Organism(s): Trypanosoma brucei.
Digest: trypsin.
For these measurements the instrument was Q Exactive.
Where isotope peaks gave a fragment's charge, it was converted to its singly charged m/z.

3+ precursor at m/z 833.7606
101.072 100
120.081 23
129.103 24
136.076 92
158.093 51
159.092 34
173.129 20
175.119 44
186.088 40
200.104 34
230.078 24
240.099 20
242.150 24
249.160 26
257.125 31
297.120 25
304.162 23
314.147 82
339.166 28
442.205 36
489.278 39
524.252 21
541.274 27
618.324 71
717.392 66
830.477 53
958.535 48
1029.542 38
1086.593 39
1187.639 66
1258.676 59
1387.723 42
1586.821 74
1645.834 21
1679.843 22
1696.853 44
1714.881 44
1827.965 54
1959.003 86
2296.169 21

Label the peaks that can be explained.
175.12 y1 +R; 304.16 y2 +E; 489.28 y3 +K[+57.0215]; 618.32 y4 +E; 717.39 y5 +V; 830.48 y6 +L; 958.54 y7 +Q; 1086.59 y8 +Q; 1187.64 y9 +T; 1258.68 y10 +A; 1387.72 y11 +E; 1586.82 y13 +AQ; 1714.88 y14 +Q; 1827.97 y15 +L; 1959.00 y16 +M; 1029.54 y17^2 +V; 186.09 b2 +NA; 314.15 b3 +Q; 442.21 b4 +Q; 541.27 b5 +V; 1696.85 y14-H2O; 2296.17 y19-H2O; 297.12 b3-NH3; 524.25 b5-NH3; 158.09 a2; 200.10 int. AQ; 242.15 int. LQ; 257.13 int. QQ; 101.07 Imm-Q

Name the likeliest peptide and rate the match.
NAQQVMLQAQEATQQLVEK[+57.0215]ER, probable

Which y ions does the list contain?
y1, y2, y3, y4, y5, y6, y7, y8, y9, y10, y11, y13, y14, y15, y16 and y17.

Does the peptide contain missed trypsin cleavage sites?
No missed cleavages.

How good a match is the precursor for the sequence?
Theory gives m/z 833.7589; the error is then +2.1 ppm.